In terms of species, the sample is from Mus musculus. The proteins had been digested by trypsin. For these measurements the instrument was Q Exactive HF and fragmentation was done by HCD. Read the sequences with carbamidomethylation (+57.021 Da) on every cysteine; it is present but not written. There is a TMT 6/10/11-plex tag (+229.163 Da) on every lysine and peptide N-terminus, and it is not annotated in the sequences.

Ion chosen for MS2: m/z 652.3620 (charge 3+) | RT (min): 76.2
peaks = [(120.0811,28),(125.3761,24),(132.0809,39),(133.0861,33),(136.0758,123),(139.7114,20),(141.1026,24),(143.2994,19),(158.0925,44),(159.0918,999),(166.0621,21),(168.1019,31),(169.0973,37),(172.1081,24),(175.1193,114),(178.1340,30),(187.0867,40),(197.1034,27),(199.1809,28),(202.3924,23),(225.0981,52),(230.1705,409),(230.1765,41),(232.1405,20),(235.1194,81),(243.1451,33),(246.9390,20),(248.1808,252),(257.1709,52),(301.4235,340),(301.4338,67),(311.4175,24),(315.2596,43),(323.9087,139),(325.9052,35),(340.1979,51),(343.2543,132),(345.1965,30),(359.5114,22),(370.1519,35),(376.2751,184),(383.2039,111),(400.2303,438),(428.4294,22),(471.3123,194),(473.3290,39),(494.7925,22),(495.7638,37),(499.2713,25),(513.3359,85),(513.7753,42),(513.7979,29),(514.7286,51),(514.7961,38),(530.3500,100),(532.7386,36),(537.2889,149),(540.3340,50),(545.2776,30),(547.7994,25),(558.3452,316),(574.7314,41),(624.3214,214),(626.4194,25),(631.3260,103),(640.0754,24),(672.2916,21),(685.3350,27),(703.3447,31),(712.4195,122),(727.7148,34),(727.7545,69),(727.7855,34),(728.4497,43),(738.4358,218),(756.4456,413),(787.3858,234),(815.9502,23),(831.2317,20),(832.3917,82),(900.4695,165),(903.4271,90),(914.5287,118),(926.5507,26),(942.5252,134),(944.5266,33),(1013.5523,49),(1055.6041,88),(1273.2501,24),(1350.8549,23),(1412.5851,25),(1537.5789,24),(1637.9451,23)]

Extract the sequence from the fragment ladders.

With a charge of 3+, the precursor at m/z 652.3620 amounts to 1954.064 Da as a neutral molecule.

y series, C-terminal end first, starting from the mass of water plus a proton (19.018):
y1 175.1193: +156.1015 = R
y2 232.1405: +57.0212 = G
y4 400.2303: +168.0898 = a gap that fits A + P (order open)
y5 537.2889: +137.0586 = H
y6 624.3214: +87.0325 = S
y7 787.3858: +163.0644 = Y
y8 900.4695: +113.0837 = L/I
y9 1013.5523: +113.0828 = L/I
Step from the final y ion to the whole peptide (MH+): 941.52 = an unassigned stretch

b series, N-terminal end first, starting from the mass of a proton (1.007):
b1 343.2543: +342.2470 = L/I with the terminal +229.16
b2 471.3123: +128.0580 = Q
b3 558.3452: +87.0329 = S
b5 756.4456: +198.1004 = a gap that fits P + T (order open)
b6 942.5252: +186.0796 = W
b7 1055.6041: +113.0789 = L/I

Partial sequence: LQS{198.1004}WLLYSH{168.0898}GR. L = Leu or Ile.

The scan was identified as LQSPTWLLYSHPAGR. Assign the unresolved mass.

PT accounts for the 198.1004 gap (calc. 198.100).
PA accounts for the 168.0898 gap (calc. 168.090).
Whole peptide: calculated 1954.063 Da, measured 1954.064.

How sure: 99%
What each peak is: 136.08 (imm Y), 141.10 (internal-PA-CO), 158.09 (y1-NH3+), 159.09 (imm W), 169.10 (internal-PA), 175.12 (y1+), 197.10 (internal-SH-CO), 225.10 (internal-SH), 230.17 (whole tag), 232.14 (y2+), 235.12 (internal-HP), 315.26 (a1+), 343.25 (b1+), 383.20 (y4-NH3+), 400.23 (y4+), 471.31 (b2+), 530.35 (a3+), 537.29 (y5+), 540.33 (b3-H2O+), 558.35 (b3+), 624.32 (y6+), 728.45 (a5+), 738.44 (b5-H2O+), 756.45 (b5+), 787.39 (y7+), 900.47 (y8+), 914.53 (a6+), 942.53 (b6+), 1013.55 (y9+), 1055.60 (b7+)